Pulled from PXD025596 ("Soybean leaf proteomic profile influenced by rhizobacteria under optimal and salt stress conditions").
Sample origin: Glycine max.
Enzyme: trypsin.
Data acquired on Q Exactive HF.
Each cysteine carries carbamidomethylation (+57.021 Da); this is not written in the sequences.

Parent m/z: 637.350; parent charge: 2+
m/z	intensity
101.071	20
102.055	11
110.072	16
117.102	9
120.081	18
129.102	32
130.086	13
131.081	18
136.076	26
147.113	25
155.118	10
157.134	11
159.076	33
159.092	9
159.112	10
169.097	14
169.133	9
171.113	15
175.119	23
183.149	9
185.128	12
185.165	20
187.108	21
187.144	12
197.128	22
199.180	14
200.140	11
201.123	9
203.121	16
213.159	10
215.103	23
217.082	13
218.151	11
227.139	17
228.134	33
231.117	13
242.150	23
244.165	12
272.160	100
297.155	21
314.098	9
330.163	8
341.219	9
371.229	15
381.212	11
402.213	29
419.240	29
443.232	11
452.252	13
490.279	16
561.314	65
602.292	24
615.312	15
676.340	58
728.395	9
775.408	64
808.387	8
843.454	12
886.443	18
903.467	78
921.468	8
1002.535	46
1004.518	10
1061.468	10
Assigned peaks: 175.119 is y1+ +R, 419.240 is y3+ +PF, 490.279 is y4+ +A, 561.314 is y5+ +A, 676.340 is y6+ +D, 775.408 is y7+ +V, 903.467 is y8+ +Q, 1002.535 is y9+ +V, 159.076 is b2+ +SA, 272.160 is b3+ +I, 371.229 is b4+ +V, 402.213 is y3-NH3+, 330.163 is y6-NH3++, 886.443 is y8-NH3+, 443.232 is y8-H2O++, 131.081 is a2+, 244.165 is a3+, 157.134 is int. AI-CO, 169.097 is int. AP, 185.128 is int. AI, 185.165 is int. IV-CO, 187.108 is int. VD-CO, 200.140 is int. VQ-CO, 213.159 is int. IV, 215.103 is int. VD, 228.134 is int. VQ, 341.219 is int. IVQ, 101.071 is imm. Q, 120.081 is imm. F
Ranked matches:
  SAIVQVDAAPFR | confident
Mods: none; Molecular formula: C57H92N16O17; Matched intensity: 62%; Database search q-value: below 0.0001; Protein match: 40S ribosomal protein S8 (LOC100813170, C6T968); Location: 100-111; Organism: Glycine max; Neutral mass: 1272.685 Da